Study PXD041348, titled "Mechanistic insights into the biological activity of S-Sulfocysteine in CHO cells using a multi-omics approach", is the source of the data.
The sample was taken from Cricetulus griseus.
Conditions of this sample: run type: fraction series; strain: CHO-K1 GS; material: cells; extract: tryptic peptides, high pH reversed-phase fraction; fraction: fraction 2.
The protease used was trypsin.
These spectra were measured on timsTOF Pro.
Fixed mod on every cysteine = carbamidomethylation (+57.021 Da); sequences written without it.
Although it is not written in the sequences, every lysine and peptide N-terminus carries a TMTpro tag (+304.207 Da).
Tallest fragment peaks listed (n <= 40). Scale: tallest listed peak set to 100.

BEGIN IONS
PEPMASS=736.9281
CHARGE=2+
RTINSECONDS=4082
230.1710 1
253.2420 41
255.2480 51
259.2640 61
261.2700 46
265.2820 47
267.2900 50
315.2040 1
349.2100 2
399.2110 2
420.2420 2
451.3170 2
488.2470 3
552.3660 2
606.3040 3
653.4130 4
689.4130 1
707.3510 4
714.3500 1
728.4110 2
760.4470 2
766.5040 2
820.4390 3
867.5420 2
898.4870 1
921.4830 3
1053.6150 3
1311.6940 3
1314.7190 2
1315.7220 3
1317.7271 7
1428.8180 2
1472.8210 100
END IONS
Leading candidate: DGETLTTK
Estimated confidence: 0.90
Runners-up: n/a
Mods: only the fixed ones
Formula: C51[13C]14H111N11[15N]4O22
Error: +2.5 ppm
Share of listed intensity explained: 7%
Cleavages seen: 6 of 7
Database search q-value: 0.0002
Assigned peaks: 420.2420 (b1), 451.3170 (y1), 552.3660 (y2), 606.3040 (b3), 653.4130 (y3), 707.3510 (b4), 728.4110 (p-NH3²⁺), 766.5040 (y4), 820.4390 (b5), 867.5420 (y5), 921.4830 (b6), 1053.6150 (y7)